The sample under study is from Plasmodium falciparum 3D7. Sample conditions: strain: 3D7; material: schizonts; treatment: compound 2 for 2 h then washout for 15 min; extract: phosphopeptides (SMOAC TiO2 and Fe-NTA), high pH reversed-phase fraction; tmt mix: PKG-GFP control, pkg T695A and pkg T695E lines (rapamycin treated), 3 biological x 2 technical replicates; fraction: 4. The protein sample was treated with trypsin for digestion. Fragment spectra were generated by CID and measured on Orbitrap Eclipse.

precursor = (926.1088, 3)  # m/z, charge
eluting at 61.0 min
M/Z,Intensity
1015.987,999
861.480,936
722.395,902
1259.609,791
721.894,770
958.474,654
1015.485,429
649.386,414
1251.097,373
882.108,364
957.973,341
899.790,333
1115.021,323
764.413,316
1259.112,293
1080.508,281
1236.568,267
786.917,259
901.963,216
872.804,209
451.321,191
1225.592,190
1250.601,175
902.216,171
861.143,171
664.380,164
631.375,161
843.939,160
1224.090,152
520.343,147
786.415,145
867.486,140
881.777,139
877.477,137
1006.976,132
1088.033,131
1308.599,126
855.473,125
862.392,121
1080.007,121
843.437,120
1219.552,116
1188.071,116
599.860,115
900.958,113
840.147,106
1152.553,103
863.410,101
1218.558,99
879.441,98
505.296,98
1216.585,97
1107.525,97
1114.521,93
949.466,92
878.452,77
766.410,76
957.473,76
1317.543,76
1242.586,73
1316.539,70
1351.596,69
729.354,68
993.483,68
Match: [+304.2071]-AENFK[+304.2071]EDENNDDES[+79.9663]K[+304.2071] (0.99)
Mods: a TMTpro tag on the N-terminus, a TMTpro tag on K5, phosphorylation on S14 and a TMTpro tag on K15; Molecular formula: C95[13C]21H182N23[15N]6O46P; Precursor mass error: -0.4 ppm; Matched intensity: 54%; Backbone bonds with an ion: 11 of 14; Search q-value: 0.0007; Organism: Plasmodium falciparum; Neutral mass: 2775.305 Da
Peak annotations: y(1) 451.32 | b(2) 505.30 | y(2)-H3PO4 520.34 | b(5)^2 599.86 | y(3)-H3PO4 649.39 | b(6)^2 664.38 | b(7)^2 721.89 | b(7)^2 M+1 722.40 | y(3)-H2O 729.35 | y(4)-H3PO4 764.41 | b(4) 766.41 | b(8)^2 786.42 | b(8)^2 M+1 786.92 | b(9)^2 843.44 | b(9)^2 M+1 843.94 | y(4) 862.39 | y(5)-H3PO4 879.44 | b(11)-NH3^2 949.47 | b(11)^2 957.97 | b(11)^2 M+1 958.47 | y(6)-H3PO4 993.48 | b(12)-NH3^2 1006.98 | b(12)^2 1015.49 | b(12)^2 M+1 1015.99 | b(13)^2 1080.01 | b(13)^2 M+1 1080.51 | y(7)-H3PO4 1107.53 | b(14)-H3PO4^2 1114.52 | y(8)-H3PO4 1236.57 | y(8)-H2O 1316.54 | y(8)-H2O M+1 1317.54 | y(9)-H3PO4 1351.60